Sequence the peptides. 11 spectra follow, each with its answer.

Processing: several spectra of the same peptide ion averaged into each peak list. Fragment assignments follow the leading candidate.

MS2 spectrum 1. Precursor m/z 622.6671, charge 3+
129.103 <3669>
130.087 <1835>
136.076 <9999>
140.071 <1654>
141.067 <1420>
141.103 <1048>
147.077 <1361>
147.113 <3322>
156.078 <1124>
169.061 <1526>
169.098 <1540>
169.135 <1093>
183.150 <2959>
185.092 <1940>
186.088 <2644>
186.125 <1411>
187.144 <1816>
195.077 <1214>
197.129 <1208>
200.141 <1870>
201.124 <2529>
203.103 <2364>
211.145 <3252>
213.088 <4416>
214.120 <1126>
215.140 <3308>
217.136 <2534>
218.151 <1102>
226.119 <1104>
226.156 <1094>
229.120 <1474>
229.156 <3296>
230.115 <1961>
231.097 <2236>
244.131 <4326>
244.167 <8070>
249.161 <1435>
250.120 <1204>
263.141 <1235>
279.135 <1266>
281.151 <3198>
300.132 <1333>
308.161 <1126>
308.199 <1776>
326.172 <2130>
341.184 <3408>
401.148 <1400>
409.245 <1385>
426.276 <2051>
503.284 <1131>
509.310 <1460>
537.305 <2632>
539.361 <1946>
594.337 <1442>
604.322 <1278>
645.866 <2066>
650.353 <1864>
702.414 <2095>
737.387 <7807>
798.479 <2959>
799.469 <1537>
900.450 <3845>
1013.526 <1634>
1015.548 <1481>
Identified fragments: [(147.113, "y1+"), (218.151, "y2+"), (798.479, "y8+"), (645.866, "y13++"), (702.414, "y14++"), (186.088, "b2+"), (300.132, "b3+"), (129.103, "y1-H2O+"), (130.087, "y1-NH3+"), (200.141, "y2-H2O+"), (201.124, "y2-NH3+"), (169.061, "b2-NH3+"), (214.120, "internal AAA"), (326.172, "internal PDL"), (136.076, "imm. Y")]
Peptide call: ANNYLGLANHPDLIAAAK
Conf.: 90%

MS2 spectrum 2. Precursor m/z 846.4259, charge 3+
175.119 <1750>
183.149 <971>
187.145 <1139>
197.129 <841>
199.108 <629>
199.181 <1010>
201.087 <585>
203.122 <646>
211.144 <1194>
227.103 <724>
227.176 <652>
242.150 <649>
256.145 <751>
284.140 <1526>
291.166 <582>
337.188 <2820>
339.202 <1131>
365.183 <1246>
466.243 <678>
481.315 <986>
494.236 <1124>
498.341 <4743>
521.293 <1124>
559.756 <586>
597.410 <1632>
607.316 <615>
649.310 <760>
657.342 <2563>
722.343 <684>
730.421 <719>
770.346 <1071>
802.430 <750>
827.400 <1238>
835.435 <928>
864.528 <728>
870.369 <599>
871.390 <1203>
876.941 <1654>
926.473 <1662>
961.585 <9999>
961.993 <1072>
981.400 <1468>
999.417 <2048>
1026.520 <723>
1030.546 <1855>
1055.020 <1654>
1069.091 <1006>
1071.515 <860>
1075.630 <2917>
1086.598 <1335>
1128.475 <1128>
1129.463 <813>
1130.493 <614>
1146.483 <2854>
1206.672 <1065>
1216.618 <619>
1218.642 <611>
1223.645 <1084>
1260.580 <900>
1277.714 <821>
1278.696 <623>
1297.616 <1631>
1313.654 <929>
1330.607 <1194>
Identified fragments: [(494.236, "b5+"), (607.316, "b6+"), (722.343, "b7+"), (835.435, "b8+"), (827.400, "b18++"), (876.941, "b19++"), (926.473, "b20++"), (961.993, "b21++"), (1026.520, "b22++"), (1055.020, "b23++"), (201.087, "y2-H2O+"), (466.243, "a5+")]
Peptide call: AADHVIDIGPGAGVHGGEVVAEGPLEA
Conf.: 90%

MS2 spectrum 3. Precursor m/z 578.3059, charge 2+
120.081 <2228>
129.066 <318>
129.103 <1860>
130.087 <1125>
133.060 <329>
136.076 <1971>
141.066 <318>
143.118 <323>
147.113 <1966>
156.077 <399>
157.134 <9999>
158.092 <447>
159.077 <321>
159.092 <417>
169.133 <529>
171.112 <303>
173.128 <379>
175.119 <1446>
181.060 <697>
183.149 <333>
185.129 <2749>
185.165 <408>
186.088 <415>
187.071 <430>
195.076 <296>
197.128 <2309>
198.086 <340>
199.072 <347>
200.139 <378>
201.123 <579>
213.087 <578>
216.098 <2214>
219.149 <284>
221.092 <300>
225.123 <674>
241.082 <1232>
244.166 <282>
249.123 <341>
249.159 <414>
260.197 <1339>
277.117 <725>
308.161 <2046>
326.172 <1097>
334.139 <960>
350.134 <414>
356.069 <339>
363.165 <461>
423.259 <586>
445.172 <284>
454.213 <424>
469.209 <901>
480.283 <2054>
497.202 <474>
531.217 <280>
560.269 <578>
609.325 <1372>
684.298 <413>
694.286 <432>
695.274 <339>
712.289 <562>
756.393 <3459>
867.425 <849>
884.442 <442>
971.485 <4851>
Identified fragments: [(147.113, "y1+"), (260.197, "y2+"), (423.259, "y3+"), (480.283, "y4+"), (609.325, "y5+"), (756.393, "y6+"), (971.485, "y8+"), (185.129, "b2+"), (129.103, "y1-H2O+"), (130.087, "y1-NH3+"), (867.425, "y7-NH3+"), (157.134, "a2+"), (244.166, "a3+"), (159.077, "internal EG-CO"), (173.128, "internal IS-CO"), (187.071, "internal EG"), (198.086, "internal SQ-H2O"), (201.123, "internal IS"), (216.098, "internal SQ"), (221.092, "internal GY"), (249.123, "internal FE-CO"), (277.117, "internal FE"), (334.139, "internal FEG"), (350.134, "internal EGY"), (363.165, "internal SQF"), (497.202, "internal FEGY"), (120.081, "imm. F"), (136.076, "imm. Y")]
Peptide call: AISQFEGYIK
Conf.: 99%

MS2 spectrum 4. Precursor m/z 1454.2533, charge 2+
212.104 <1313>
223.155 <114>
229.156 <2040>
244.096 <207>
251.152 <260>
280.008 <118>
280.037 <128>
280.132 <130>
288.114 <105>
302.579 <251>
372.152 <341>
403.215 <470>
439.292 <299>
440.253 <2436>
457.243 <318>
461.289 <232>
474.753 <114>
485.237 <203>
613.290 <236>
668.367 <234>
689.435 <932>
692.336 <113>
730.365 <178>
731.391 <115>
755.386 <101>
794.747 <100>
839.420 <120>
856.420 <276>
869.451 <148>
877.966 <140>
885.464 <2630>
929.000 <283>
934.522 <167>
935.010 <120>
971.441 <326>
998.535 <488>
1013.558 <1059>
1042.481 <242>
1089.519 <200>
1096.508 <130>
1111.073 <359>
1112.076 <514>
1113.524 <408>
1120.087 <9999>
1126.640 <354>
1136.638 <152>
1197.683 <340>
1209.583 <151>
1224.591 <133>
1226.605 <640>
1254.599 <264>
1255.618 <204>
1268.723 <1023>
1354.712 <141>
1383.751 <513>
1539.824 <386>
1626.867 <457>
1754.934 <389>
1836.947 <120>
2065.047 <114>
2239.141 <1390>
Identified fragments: [(244.096, "b3+"), (372.152, "b4+"), (485.237, "b5+"), (613.290, "b6+"), (856.420, "b9+"), (971.441, "b10+"), (1042.481, "b11+"), (1113.524, "b12+"), (1226.605, "b13+"), (1354.712, "b14+"), (1836.947, "b19+"), (2065.047, "b21+"), (1111.073, "b22++"), (1096.508, "b12-NH3+"), (1209.583, "b13-NH3+"), (457.243, "a5+")]
Peptide call: AGDQIQSGVDAAIKPGNTLPMRNIPVGST
Conf.: 90%

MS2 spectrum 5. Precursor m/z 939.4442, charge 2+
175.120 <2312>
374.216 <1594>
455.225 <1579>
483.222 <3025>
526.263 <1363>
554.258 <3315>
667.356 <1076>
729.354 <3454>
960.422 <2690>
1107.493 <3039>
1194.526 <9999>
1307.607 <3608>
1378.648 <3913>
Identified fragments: [(175.120, "y1+"), (374.216, "y3+"), (729.354, "y6+"), (960.422, "y8+"), (1107.493, "y9+"), (1194.526, "y10+"), (1307.607, "y11+"), (1378.648, "y12+"), (483.222, "b6-NH3+")]
Peptide call: AGNSGLAISFC(cam)APEEAQR
Conf.: 90%

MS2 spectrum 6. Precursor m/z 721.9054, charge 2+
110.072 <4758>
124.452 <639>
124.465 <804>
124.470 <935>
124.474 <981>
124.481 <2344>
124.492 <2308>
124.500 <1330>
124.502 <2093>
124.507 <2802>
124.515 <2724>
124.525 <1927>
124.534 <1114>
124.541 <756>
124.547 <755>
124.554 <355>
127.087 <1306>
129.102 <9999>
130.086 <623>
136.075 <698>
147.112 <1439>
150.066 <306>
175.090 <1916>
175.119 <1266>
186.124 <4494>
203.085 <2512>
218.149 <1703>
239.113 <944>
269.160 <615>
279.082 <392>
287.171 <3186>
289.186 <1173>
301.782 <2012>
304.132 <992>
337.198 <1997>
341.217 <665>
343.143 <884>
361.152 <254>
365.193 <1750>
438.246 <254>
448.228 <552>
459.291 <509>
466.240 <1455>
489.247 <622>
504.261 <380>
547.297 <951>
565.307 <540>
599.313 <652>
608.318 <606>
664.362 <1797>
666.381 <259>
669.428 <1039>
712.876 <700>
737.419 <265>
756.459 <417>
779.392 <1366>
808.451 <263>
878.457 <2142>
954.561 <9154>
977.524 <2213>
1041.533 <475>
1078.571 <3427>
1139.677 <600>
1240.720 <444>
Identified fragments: [(147.112, "y1+"), (218.149, "y2+"), (289.186, "y3+"), (459.291, "y5+"), (669.428, "y7+"), (756.459, "y8+"), (954.561, "y10+"), (1139.677, "y12+"), (1240.720, "y13+"), (203.085, "b2+"), (304.132, "b3+"), (361.152, "b4+"), (489.247, "b5+"), (1041.533, "b11+"), (129.102, "y1-H2O+"), (130.086, "y1-NH3+"), (343.143, "b4-H2O+"), (175.090, "a2+"), (269.160, "internal TGK-H2O"), (287.171, "internal TGK")]
Peptide call: AMTGKPTSPLGLAAK
Conf.: 99%

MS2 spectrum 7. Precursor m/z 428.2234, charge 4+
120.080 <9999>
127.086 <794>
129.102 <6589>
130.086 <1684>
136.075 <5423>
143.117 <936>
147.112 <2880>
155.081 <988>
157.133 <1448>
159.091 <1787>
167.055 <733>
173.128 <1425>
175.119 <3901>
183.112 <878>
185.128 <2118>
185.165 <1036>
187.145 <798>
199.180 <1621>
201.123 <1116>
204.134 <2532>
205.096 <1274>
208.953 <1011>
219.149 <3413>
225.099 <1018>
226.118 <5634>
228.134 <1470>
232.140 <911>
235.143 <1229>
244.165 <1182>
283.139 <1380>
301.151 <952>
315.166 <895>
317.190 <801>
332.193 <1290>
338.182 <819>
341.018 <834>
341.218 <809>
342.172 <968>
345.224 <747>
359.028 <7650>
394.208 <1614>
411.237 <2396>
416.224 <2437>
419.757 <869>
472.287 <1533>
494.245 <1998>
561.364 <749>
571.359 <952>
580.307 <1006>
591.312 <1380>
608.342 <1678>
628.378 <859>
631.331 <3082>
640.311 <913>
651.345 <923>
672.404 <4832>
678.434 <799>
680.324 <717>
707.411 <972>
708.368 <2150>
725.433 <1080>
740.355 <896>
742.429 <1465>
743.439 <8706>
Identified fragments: [(175.119, "y1+"), (317.190, "y3+"), (631.331, "y6+"), (494.245, "y13+++"), (159.091, "imm. W")]
Peptide call: AASHLNDELKGAWAAR
Conf.: 90%

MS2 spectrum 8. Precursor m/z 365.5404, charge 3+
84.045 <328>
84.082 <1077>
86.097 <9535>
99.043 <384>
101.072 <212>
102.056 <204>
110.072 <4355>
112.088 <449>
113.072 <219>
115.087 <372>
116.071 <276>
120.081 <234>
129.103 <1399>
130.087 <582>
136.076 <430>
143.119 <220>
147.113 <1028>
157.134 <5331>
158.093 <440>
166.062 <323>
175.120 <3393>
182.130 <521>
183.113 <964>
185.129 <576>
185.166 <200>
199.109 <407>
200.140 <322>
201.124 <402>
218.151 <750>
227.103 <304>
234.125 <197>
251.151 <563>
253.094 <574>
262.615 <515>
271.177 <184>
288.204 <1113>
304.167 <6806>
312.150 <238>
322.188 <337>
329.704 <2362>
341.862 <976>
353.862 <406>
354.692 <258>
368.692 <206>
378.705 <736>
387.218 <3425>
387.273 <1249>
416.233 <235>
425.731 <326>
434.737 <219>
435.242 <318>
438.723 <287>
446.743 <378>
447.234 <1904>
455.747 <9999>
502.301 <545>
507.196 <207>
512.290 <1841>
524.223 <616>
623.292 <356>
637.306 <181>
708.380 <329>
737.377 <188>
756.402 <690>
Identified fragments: [(175.120, "y1+"), (288.204, "y2+"), (387.273, "y3+"), (502.301, "y4+"), (329.704, "y5++"), (387.218, "y6++"), (455.747, "y7++"), (304.167, "y7+++"), (512.290, "y8++"), (341.862, "y8+++"), (185.129, "b2+"), (322.188, "b3+"), (158.093, "y1-NH3+"), (271.177, "y2-NH3+"), (756.402, "y6-NH3+"), (378.705, "y6-NH3++"), (446.743, "y7-H2O++"), (447.234, "y7-NH3++"), (157.134, "a2+"), (251.151, "internal LH"), (253.094, "internal HD"), (524.223, "internal HDRD"), (86.097, "imm. L/I"), (110.072, "imm. H"), (112.088, "imm. R-NH3")]
Peptide call: ALHDRDVIR
Conf.: 99%

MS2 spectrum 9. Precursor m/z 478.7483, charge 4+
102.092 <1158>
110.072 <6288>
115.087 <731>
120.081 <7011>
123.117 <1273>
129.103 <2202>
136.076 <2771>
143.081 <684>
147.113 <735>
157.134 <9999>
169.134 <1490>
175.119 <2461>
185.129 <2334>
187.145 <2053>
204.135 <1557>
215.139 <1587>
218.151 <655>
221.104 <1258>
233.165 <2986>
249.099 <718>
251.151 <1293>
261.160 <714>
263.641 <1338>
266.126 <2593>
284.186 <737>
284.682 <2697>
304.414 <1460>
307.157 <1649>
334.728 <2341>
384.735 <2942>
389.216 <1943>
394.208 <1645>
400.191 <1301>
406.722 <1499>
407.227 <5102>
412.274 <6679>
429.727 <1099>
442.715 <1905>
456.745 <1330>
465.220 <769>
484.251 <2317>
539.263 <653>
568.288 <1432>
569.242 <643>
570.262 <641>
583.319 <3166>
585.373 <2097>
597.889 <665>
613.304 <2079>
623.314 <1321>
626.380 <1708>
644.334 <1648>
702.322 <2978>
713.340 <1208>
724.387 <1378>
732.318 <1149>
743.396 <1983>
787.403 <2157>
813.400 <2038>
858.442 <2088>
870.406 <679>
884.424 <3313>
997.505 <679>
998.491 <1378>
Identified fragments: [(147.113, "y1+"), (218.151, "y2+"), (484.251, "y4+"), (583.319, "y5+"), (787.403, "y7+"), (394.208, "y7++"), (858.442, "y8+"), (429.727, "y8++"), (185.129, "b2+"), (129.103, "y1-H2O+"), (157.134, "a2+"), (110.072, "imm. H"), (120.081, "imm. F"), (136.076, "imm. Y")]
Peptide call: AIGTSGHVYPAAGFVHEAK
Conf.: 90%

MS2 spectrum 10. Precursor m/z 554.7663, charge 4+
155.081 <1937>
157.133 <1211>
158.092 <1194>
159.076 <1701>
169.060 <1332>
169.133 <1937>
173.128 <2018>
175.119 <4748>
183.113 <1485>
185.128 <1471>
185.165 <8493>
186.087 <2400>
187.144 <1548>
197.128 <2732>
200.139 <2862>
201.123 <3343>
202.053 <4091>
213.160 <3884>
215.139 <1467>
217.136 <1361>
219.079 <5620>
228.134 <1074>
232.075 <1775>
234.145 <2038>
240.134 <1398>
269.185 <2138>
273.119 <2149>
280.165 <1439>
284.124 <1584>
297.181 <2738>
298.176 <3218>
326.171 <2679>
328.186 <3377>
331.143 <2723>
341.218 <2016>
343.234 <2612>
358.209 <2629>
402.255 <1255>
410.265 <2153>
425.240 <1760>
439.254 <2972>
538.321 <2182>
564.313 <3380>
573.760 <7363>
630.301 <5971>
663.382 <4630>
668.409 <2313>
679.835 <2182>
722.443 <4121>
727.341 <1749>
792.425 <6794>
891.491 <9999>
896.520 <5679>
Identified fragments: [(175.119, "y1+"), (402.255, "y3+"), (573.760, "y10++"), (630.301, "y11++"), (679.835, "y12++"), (232.075, "b2+"), (331.143, "b3+"), (727.341, "b7+"), (158.092, "y1-NH3+")]
Peptide call: AC(cam)VIPEGMVIGENAEEDARR
Conf.: 90%

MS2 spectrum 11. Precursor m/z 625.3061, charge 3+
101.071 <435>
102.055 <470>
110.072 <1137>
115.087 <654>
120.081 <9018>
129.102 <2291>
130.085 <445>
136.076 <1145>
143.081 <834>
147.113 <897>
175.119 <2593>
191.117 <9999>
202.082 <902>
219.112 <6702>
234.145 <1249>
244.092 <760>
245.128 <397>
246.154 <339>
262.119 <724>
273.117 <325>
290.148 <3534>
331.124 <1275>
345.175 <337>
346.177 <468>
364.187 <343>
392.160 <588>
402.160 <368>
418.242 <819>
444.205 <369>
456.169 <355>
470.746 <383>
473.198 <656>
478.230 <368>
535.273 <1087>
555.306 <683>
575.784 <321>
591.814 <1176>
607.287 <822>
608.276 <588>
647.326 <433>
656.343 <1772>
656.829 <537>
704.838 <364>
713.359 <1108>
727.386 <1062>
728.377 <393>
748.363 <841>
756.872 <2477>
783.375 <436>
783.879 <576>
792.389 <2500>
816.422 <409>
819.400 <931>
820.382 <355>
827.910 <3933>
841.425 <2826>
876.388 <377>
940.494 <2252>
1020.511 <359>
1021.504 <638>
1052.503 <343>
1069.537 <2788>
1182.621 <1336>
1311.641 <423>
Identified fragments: [(175.119, "y1+"), (418.242, "y3+"), (555.306, "y4+"), (656.343, "y5+"), (727.386, "y6+"), (841.425, "y7+"), (940.494, "y8+"), (470.746, "y8++"), (1069.537, "y9+"), (535.273, "y9++"), (1182.621, "y10+"), (591.814, "y10++"), (1311.641, "y11+"), (219.112, "b2+"), (290.148, "b3+"), (273.117, "y2-NH3+"), (1052.503, "y9-NH3+"), (647.326, "y11-H2O++"), (704.838, "y12-H2O++"), (748.363, "y13-H2O++"), (819.400, "y15-H2O++"), (783.879, "b15-H2O++"), (191.117, "a2+"), (115.087, "internal AA-CO"), (143.081, "internal AA"), (102.055, "imm. E"), (110.072, "imm. H"), (120.081, "imm. F"), (728.377, "y6+ isotope")]
Peptide call: AFAASN(deam)ELEVNATHKDR
Conf.: 99%

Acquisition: The sample was prepared from Escherichia coli. Fragmentation mode: HCD.